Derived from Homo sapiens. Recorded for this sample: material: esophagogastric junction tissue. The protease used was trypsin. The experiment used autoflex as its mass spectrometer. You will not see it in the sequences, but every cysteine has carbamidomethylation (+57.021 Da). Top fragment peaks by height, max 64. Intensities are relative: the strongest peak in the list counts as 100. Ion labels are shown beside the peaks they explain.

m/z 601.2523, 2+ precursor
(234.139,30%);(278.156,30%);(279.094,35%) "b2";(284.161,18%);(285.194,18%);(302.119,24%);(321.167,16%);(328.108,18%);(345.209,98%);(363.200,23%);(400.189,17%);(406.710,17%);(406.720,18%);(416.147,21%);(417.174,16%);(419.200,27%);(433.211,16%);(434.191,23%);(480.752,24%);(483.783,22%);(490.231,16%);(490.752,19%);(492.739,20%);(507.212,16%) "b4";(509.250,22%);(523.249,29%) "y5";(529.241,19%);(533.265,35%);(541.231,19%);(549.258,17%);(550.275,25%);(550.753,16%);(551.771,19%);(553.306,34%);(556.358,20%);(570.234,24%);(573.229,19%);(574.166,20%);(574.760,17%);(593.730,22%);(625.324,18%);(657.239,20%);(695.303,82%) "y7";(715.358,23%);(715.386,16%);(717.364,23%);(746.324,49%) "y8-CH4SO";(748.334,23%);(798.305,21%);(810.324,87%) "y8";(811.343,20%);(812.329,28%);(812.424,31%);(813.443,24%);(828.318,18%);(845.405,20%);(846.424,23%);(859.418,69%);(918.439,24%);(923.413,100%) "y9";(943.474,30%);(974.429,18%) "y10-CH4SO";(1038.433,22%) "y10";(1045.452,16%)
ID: YDLDGDASM(ox)AK
Chance of being right: 0.99
Alternative assignments: none found
Monoisotopic mass: 1200.4969 Da; Precursor error: -5.7 ppm; Backbone bonds with an ion: 5 of 10; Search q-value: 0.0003; From protein: Serine/threonine-protein kinase TBK1 (TBK1, Q9UHD2); Position in protein: 406-416; Protein's organism: Homo sapiens; Neutral mass: 1200.490 Da